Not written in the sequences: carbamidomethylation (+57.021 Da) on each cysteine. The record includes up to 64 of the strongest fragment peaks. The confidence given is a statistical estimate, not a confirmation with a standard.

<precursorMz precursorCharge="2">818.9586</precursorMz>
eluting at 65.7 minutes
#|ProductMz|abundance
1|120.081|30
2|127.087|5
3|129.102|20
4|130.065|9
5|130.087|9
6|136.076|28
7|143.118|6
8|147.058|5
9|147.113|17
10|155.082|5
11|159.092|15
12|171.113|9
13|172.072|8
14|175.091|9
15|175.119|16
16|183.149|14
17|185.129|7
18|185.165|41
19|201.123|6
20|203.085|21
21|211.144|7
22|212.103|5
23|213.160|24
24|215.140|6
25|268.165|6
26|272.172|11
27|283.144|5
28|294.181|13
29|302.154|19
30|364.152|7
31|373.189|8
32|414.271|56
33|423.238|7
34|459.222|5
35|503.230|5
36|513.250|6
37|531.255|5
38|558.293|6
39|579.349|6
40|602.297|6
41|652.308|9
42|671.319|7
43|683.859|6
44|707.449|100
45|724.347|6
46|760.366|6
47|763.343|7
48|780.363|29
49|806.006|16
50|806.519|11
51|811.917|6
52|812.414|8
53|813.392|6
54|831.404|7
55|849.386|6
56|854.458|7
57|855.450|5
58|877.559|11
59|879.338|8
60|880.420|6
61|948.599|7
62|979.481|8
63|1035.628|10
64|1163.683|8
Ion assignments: y1+ (147.113) | y4+ (414.271) | y7+ (707.449) | y8+ (806.519) | y9+ (877.559) | y10+ (948.599) | y11+ (1035.628) | y13+ (1163.683) | b2+ (203.085) | b3+ (302.154) | b4+ (373.189) | b6+ (531.255) | b7+ (602.297) | b9+ (760.366) | b10+ (831.404) | y1-H2O+ (129.102) | y1-NH3+ (130.087) | b6-H2O+ (513.250) | b8-H2O+ (671.319) | b10-H2O+ (813.392) | a2+ (175.091) | int PG-CO (127.087) | int VA-CO (143.118) | int PG (155.082) | int VA (171.113) | int AVP (268.165) | int VPP (294.181)
Candidates, best first: {"AMVATGASAAVPPVPGLK": "very high, 99%"}
Formula: C73H125N19O21S
Precursor mass error: +0.5 ppm
Cleavages seen: 12 of 17
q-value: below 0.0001
Organism: Ectocarpus siliculosus
Order not shown by the fragments: A1-M2, P12-V14, P15-L17

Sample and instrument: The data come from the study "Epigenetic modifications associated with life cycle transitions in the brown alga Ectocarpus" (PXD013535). The sample was sourced from Ectocarpus siliculosus. Sample conditions: strain: Ec32; material: histones from isolated nuclei; extract: acid-extracted histones, SDS-PAGE gel band, protease digest. Cleavage enzyme: trypsin. Measured on Q Exactive HF-X (HCD).